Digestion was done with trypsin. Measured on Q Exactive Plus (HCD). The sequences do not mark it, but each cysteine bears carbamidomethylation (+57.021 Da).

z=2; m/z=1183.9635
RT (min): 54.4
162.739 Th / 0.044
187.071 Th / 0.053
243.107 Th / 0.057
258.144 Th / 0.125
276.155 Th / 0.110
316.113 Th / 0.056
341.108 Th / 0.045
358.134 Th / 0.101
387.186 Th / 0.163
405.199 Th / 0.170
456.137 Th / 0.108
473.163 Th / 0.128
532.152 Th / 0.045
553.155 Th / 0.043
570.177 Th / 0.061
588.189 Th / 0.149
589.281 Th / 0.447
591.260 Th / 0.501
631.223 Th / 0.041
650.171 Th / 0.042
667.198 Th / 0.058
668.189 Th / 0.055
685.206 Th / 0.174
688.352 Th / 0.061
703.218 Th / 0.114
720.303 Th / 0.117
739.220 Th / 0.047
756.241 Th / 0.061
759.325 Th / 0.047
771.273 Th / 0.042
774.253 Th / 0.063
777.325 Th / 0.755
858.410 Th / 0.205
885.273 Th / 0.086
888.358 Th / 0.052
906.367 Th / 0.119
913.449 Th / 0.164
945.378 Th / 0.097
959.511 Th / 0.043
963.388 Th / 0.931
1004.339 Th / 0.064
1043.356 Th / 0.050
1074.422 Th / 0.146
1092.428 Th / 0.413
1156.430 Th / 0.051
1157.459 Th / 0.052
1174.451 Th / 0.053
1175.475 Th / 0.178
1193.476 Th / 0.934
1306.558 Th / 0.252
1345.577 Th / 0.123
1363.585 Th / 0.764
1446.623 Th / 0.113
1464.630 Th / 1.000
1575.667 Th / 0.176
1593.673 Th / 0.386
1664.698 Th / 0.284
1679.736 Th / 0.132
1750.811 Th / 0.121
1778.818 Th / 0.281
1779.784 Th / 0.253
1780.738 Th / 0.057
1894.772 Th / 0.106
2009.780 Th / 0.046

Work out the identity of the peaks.
  187.07 internal DA
  243.11 b3
  258.14 y2-H2O
  276.16 y2
  316.11 internal DAE
  341.11 b4-NH3
  358.13 b4
  387.19 y3-H2O
  405.20 y3
  456.14 b5-NH3
  473.16 b5
  570.18 b6-H2O
  588.19 b6
  591.26 y5
  685.21 b7-H2O
  703.22 b7
  720.30 y6
  756.24 b8-H2O
  774.25 b8
  777.33 y7
  885.27 b9-H2O
  888.36 y8-H2O
  906.37 y8
  945.38 y9-H2O
  963.39 y9
  1004.34 b10
  1043.36 b11-H2O
  1074.42 y10-H2O
  1092.43 y10
  1156.43 b12-H2O
  1174.45 b12
  1193.48 y11
  1306.56 y12
  1345.58 y13-H2O
  1363.59 y13
  1446.62 y14-H2O
  1464.63 y14
  1575.67 y15-H2O
  1593.67 y15
  1664.70 y16
  1894.77 y18
  2009.78 y19

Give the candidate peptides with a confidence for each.
GGQDDDDAETGLTEGEGEGEEEK - 0.99

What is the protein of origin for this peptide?
Synaptotagmin-2 (Syt2, P46097), residues 116 to 138; the same sequence is also encoded elsewhere (other genes: 1).

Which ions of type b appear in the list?
b3, b4, b5, b6, b7, b8, b10 and b12.

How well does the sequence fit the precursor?
Compared with the calculated m/z (1183.9649), the error amounts to -1.2 ppm.

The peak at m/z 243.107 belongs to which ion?
Identity of m/z 243.107: b3 - the first 3 residues (GGQ), charge 1+.